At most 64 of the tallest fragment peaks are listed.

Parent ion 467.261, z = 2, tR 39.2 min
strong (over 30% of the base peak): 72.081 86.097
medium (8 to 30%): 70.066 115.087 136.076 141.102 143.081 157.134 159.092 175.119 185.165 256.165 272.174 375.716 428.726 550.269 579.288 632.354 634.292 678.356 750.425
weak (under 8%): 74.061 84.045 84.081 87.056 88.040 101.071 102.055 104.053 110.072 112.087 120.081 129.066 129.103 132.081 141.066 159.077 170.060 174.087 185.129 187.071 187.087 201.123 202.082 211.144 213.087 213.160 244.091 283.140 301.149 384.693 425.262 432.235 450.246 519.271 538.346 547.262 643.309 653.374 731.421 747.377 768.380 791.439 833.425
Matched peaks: 175.119 y1 +R | 450.246 y3 +FQ | 579.288 y4 +E | 678.356 y5 +V | 791.439 y6 +L | 143.081 b2 +AA | 256.165 b3 +L | 115.087 a2 | 157.134 int. AL-CO | 185.129 int. AL | 185.165 int. LV-CO | 213.160 int. LV | 72.081 immonium V | 84.045 immonium E-H2O | 86.097 immonium L/I | 101.071 immonium Q | 102.055 immonium E | 112.087 immonium R-NH3 | 120.081 immonium F
Best hit: AALVEFQR
Match confidence: near certain, 99%
Elemental formula: C42H68N12O12
Intensity explained: 50%
Bond coverage: 5 of 7
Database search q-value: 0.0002
Source protein: Cytidylate kinase (cmk, A1B8K6)
Position in protein: 84-91
Organism: Paracoccus denitrificans
Probably co-isolated: ADLSDWAR/2 at m/z 467.22, with 187.071 b2 | 432.235 y3 | 547.262 y4 | 634.292 y5 | 747.377 y6

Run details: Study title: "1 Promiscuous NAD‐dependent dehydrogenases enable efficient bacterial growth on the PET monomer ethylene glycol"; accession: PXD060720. Taxonomy: Paracoccus denitrificans SD1. Sample conditions: material: cells. Digestion protease: trypsin. Setup: Orbitrap Exploris 480, HCD.